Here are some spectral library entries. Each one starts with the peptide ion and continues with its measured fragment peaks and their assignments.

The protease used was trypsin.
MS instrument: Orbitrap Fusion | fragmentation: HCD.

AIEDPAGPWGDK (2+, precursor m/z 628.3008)
157.13	999 a2+
827.40	978 y8+
185.13	588 b2+
1071.47	336 y10+
414.21	310 y8++
942.43	303 y9+
659.32	241 y6+
204.10	197
642.36	193
602.29	177 y5+
136.08	175
729.34	151
175.12	148
187.14	127
319.16	117 y3+
129.10	114 y1-H2O+
618.84	113
836.41	111
429.20	105 b4+
1053.46	105 y10-H2O+
681.30	103
120.08	100
294.18	86
962.43	85
181.06	84
245.08	84 int ED
637.32	83
147.11	82 y1+
130.09	75 y1-NH3+
214.16	71
214.12	71
197.13	70
173.39	68
262.08	68
314.17	66 b3+
215.14	65 int IE-CO
1013.54	65
599.78	63
358.16	63 int IED
297.16	62
235.14	61
143.12	61
785.89	59
242.15	58
865.43	58
618.34	56
227.18	55
222.11	54
186.12	54
227.07	53 int ED-H2O
329.13	51
173.38	50
924.42	50 y9-H2O+
201.12	49
243.13	46 int IE
169.10	45 int PA
378.22	45
312.18	44
1061.49	44
199.18	44
595.79	44
262.14	43 y2+
170.09	43
258.11	43
P(correct): 99%

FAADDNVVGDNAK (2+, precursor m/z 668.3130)
219.11	999 b2+
191.12	997 a2+
120.08	948 imm(F)
603.31	918 y6+
504.24	773 y5+
1117.51	597 y11+
359.03	455
1046.47	379 y10+
138.06	346
129.10	281 y1-H2O+
816.42	239 y8+
931.45	233 y9+
332.19	230 y3+
147.11	214 y1+
126.05	179
204.09	162
771.42	162
173.39	160
243.13	152
215.14	149
702.38	145 y7+
212.10	140
1094.52	123
453.71	118
487.22	115 y5-NH3+
136.08	110
247.14	109
260.20	107
562.29	104
290.15	102 b3+
218.15	101 y2+
168.07	100
906.42	100
515.21	99
1188.55	98 y12+
410.21	94
173.38	93
144.07	86
770.41	84
355.07	83
187.07	82 int AD
361.03	80
405.18	80 b4+
302.10	79 int ADD
447.22	79 y4+
765.82	79
487.18	78
130.09	77 y1-NH3+
315.16	77 y3-NH3+
175.12	77
186.08	77
226.12	77
162.08	74
440.29	74
874.46	74
993.45	73
283.14	73
227.10	72
617.22	70 b6-NH3+
423.26	70
185.16	70
380.23	70
628.82	70
807.37	70
P(correct): 99%

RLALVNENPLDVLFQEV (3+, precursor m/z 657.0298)
910.51	999 b8+
120.08	923 imm(F)
339.16	826
229.12	799 y2-H2O+
195.12	766
209.13	711
326.17	659 int PLD
609.83	600 b11-NH3++
618.34	576 b11++
553.38	518 b5+
397.16	507
454.31	422 b4+
667.42	422 b6+
173.39	328
276.13	323 int FQ
796.47	320 b7+
1235.68	286 b11+
251.07	255
129.10	253
136.08	245
183.11	243
476.18	221
893.49	204 b8-NH3+
455.76	195 b8++
138.05	194
258.11	184 int QE
244.09	179 int NE
504.79	166
201.12	166
183.15	158
425.24	158 int PLDV
1218.65	157 b11-NH3+
539.28	156
538.32	153 int PLDVL
187.11	152
221.13	151
582.73	141
659.36	139 b12-NH3++
226.08	139 int NE-H2O
213.16	137 int LV
301.14	137
204.09	135
241.08	135
694.40	134
1971.39	134
1687.74	130
1317.72	130 b12-NH3+
994.63	130
560.82	129 b10++
638.18	129
667.87	127 b12++
274.09	123
357.18	123 y3-H2O+
835.42	122
401.14	120
601.81	119
1677.10	118
422.16	118
405.18	117 int FQE
288.60	117
197.13	116
493.27	115
504.28	115 b9++
809.89	114
P(correct): 99%